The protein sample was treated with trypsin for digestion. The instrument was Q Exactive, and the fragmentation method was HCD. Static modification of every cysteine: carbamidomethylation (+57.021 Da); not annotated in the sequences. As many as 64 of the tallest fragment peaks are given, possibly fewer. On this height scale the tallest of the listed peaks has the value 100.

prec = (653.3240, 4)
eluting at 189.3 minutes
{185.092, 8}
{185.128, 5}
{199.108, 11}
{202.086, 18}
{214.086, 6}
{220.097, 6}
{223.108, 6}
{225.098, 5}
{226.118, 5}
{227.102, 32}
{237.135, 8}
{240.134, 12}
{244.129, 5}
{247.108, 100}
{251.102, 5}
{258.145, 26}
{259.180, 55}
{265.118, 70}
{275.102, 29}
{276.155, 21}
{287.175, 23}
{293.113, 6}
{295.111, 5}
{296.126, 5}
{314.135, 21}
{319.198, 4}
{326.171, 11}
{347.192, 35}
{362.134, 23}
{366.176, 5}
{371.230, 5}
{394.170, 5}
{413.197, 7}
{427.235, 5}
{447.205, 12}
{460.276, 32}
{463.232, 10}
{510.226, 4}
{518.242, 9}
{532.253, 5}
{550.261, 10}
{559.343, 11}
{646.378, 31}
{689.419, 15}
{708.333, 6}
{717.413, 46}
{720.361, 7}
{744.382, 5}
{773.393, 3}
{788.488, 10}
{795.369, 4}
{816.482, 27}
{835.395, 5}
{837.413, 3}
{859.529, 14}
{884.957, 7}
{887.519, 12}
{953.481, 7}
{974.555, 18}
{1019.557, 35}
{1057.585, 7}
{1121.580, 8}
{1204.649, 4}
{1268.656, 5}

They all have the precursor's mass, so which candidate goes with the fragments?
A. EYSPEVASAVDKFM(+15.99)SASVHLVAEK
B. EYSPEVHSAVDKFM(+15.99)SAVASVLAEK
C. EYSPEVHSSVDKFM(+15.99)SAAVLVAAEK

(B)
Matched b and y ions by option: 7 for A, 17 for B and 7 for C.

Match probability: 99%
Assigned peaks: internal-SP at 185.092 | internal-LA at 185.128 | internal-PE-CO at 199.108 | internal-YS-CO at 223.108 | internal-HS at 225.098 | internal-PE at 227.102 | internal-VH at 237.135 | internal-DK at 244.129 | internal-YS at 251.102 | y2-H2O at 258.145 | a2 at 265.118 | b2-H2O at 275.102 | y2 at 276.155 | b2 at 293.113 | internal-FM(+15.99) at 295.111 | internal-SPE-H2O at 296.126 | internal-SPE at 314.135 | internal-PEV at 326.171 | y3 at 347.192 | b3-H2O at 362.134 | internal-EVH at 366.176 | internal-ASVL at 371.230 | y4 at 460.276 | internal-PEVH at 463.232 | b10^2+ at 550.261 | y5 at 559.343 | y6 at 646.378 | y7 at 717.413 | y21^3+ at 744.382 | y22^3+ at 773.393 | y8 at 816.482 | y17^2+ at 884.957 | y9 at 887.519 | y18^2+ at 953.481 | y10 at 974.555 | y11-CH4SO at 1057.585 | y11 at 1121.580 | y12-CH4SO at 1204.649 | y12 at 1268.656